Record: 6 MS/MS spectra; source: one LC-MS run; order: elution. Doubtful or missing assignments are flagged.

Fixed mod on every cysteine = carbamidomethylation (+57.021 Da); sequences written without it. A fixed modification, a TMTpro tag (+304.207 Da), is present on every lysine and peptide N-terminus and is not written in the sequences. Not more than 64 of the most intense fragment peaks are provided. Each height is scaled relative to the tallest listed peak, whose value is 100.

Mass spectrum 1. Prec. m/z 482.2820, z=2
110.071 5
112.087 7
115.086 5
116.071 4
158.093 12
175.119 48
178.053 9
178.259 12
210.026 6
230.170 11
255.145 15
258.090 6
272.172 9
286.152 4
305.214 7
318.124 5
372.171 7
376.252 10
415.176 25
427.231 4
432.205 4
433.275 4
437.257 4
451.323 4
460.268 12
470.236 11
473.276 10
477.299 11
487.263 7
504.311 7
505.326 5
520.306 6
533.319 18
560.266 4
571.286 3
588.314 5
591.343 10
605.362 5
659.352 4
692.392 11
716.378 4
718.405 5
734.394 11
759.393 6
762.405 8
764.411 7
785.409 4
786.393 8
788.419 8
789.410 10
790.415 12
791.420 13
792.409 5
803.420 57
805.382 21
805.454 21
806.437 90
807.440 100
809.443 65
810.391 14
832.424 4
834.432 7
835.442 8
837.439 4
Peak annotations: 175.119 (y1); 487.263 (y5); 588.314 (y6); 376.252 (b1); 477.299 (b2); 718.405 (b5); 158.093 (y1-NH3); 286.152 (y3-NH3); 470.236 (y5-NH3); 571.286 (y6-NH3); 473.276 (parent-H2O++); 112.087 (R-NH3 immonium); 305.214 (tag ion)
Peptide matches:
- ATPSGAR (confidence 40%)

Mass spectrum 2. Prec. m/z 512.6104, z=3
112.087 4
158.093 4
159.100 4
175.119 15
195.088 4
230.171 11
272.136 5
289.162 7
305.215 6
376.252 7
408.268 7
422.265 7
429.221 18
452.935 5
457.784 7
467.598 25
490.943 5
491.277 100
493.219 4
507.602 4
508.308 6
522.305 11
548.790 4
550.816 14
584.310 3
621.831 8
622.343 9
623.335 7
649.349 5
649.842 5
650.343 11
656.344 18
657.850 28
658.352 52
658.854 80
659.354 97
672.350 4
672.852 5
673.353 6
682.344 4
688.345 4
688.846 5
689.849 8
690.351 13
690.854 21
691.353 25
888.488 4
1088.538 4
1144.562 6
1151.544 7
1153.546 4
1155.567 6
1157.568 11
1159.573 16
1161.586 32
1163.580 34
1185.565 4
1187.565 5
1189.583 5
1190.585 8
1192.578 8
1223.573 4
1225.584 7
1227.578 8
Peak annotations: no assignments
Peptide matches: unidentified

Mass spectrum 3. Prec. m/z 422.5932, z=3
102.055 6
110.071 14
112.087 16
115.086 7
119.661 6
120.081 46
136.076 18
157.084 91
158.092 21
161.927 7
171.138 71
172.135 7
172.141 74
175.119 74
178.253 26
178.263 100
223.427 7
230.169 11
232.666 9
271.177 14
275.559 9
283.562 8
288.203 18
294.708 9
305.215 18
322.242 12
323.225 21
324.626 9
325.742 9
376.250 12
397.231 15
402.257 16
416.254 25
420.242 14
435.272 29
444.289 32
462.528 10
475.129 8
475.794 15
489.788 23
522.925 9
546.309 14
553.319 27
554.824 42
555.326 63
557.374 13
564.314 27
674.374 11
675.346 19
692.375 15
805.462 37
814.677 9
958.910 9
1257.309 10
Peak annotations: 175.119 (y1); 288.203 (y2); 435.272 (y3); 564.314 (y4); 692.375 (y5); 805.462 (y6); 416.254 (b4++); 489.788 (b5++); 158.092 (y1-NH3); 271.177 (y2-NH3); 546.309 (y4-H2O); 675.346 (y5-NH3); 557.374 (b2-NH3); 102.055 (E immonium); 112.087 (R-NH3 immonium); 120.081 (F immonium); 305.215 (tag ion)
Peptide matches:
- RLQEFLR (confidence 99%)
Share of listed intensity explained: 33% | Species: Mus musculus

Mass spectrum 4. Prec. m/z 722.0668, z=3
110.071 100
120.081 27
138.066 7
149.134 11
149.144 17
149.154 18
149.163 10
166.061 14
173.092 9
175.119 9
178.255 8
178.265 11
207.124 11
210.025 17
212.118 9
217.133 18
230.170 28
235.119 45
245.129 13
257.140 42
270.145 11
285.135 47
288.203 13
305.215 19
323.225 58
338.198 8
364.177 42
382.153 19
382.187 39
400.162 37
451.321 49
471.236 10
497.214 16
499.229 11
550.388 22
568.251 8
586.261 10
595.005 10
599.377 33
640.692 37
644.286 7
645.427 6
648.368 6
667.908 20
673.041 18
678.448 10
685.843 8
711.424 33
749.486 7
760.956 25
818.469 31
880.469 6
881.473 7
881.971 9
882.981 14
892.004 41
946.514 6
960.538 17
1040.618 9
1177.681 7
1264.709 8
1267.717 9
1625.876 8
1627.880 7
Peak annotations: no assignments
Peptide matches: not identified

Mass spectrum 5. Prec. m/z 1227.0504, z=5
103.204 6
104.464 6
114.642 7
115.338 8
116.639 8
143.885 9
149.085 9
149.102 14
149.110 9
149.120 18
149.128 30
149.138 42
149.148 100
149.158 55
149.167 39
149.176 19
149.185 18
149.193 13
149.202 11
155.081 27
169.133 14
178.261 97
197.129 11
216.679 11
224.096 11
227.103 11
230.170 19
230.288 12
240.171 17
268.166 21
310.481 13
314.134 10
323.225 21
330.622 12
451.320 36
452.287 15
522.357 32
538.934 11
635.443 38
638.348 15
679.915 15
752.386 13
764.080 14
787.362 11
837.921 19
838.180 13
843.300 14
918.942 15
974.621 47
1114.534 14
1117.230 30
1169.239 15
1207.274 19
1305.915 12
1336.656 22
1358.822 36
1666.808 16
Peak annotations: no assignments
Peptide matches: no confident match

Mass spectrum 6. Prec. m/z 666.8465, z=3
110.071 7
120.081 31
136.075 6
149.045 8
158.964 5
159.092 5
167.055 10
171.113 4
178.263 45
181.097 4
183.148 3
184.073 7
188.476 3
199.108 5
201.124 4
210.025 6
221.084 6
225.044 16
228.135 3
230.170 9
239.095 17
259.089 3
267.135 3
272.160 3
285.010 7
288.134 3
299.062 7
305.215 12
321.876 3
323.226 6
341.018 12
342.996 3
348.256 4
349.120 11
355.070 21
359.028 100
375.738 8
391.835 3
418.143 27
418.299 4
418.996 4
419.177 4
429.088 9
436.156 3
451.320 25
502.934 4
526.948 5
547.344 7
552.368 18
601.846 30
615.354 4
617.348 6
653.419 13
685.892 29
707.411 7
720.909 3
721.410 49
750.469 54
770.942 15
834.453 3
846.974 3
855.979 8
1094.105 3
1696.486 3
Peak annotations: no assignments
Peptide matches: unknown

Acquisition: The sample material stems from Mus musculus. The peptides come from proteins digested with trypsin. Spectra were acquired by HCD fragmentation; the instrument was Orbitrap Fusion Lumos.